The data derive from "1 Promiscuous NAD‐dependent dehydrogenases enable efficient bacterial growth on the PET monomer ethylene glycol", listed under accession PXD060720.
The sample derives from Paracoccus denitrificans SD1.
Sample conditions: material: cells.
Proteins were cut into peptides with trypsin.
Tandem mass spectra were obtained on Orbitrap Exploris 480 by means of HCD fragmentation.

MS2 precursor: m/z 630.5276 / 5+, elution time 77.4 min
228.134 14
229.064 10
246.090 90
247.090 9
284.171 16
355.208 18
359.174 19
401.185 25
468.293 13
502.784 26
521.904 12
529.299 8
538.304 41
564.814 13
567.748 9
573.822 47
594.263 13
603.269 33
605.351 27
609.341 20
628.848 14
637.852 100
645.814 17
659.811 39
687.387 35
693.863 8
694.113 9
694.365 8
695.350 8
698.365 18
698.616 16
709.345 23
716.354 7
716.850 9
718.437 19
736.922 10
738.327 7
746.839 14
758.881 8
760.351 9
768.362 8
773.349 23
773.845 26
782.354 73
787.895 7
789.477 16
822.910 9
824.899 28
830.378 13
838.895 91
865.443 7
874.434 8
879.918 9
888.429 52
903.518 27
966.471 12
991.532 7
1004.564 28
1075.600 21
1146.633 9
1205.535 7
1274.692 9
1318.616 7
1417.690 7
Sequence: MNIPVFHDDQHGTAIVVGAAATNALHIAHK (0.99)
Formula: C139H218N42O40S; Theoretical neutral mass: 3147.6036 Da; Precursor error: -0.6 ppm; Backbone bonds with an ion: 19 of 29; Protein's organism: Paracoccus denitrificans; Neutral mass: 3147.602 Da
Peaks accounted for: 284.171 -> y2; 355.208 -> y3; 468.293 -> y4; 605.351 -> y5; 718.437 -> y6; 789.477 -> y7; 903.518 -> y8; 1004.564 -> y9; 502.784 -> y9^2; 1075.600 -> y10; 538.304 -> y10^2; 1146.633 -> y11; 573.822 -> y11^2; 609.341 -> y12^2; 1274.692 -> y13; 637.852 -> y13^2; 687.387 -> y14^2; 736.922 -> y15^2; 865.443 -> y25^3; 246.090 -> b2; 359.174 -> b3; 746.839 -> b13^2; 782.354 -> b14^2; 521.904 -> b14^3; 838.895 -> b15^2; 888.429 -> b16^2; 966.471 -> b18^2; 529.299 -> y10-H2O^2; 564.814 -> y11-H2O^2; 628.848 -> y13-H2O^2; 229.064 -> b2-NH3; 738.327 -> b13-NH3^2; 773.349 -> b14-H2O^2; 773.845 -> b14-NH3^2; 830.378 -> b15-NH3^2; 879.918 -> b16-NH3^2; 228.134 -> internal-NI